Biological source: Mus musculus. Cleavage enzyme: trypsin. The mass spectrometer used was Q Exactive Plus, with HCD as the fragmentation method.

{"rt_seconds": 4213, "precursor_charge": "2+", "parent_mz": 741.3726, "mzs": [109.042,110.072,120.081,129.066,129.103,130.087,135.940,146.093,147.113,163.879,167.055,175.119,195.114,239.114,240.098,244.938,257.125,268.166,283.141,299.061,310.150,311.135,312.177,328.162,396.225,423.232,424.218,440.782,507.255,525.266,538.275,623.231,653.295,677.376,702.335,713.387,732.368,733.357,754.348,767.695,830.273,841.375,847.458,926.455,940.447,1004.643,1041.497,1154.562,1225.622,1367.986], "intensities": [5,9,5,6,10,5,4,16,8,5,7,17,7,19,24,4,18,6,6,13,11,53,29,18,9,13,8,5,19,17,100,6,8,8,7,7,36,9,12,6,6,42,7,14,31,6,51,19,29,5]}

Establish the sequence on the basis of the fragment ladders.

Precursor: m/z 741.3726; charge: 2+; neutral mass: 1480.731 Da.

From the C-terminus, the y series, with water plus one proton (19.018) as its origin:
y1 175.119: +156.101 = R
y2 312.177: +137.058 = H
y4 538.275: +226.098 = possibly E + P (order not shown)
y5 653.295: +115.020 = D
y6 754.348: +101.053 = T
y7 841.375: +87.027 = S
y8 940.447: +99.072 = V
y9 1041.497: +101.050 = T
y11 1225.622: +184.125 = possibly A + L/I (order not shown)
From the final y ion to the whole peptide (MH+): 256.12 = tentatively Q + Q

Start at 1.007 (a proton) and follow the b series from the N-terminus:
b2 257.125: +256.118 = tentatively Q + Q
b3 328.162: +71.037 = A

Across the two ladders, b 328.162 to the complement of y 1041.497: 113.09 = L/I

Sequence with mass gaps: [256.118]ALTVSTD[226.098]HR. Read L as L or I.

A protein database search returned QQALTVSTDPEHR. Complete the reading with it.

256.118 = QQ (calculated 256.117)
226.098 = PE (calculated 226.095)
Whole peptide: calculated 1480.727 Da, measured 1480.731.

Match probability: 99%
What each peak is: 538.275 = y4, 311.135 = b3-NH3, 1041.497 = y9, 841.375 = y7, 732.368 = prec-H2O(2+), 940.447 = y8, 312.177 = y2, 1225.622 = y11, 240.098 = b2-NH3, 239.114 = b2-H2O, 257.125 = b2, 328.162 = b3, 175.119 = y1, 525.266 = b5-NH3, 926.455 = b9-H2O, 423.232 = b4-H2O, 754.348 = y6, 310.150 = b3-H2O, 110.072 = immonium H, 653.295 = y5, 424.218 = b4-NH3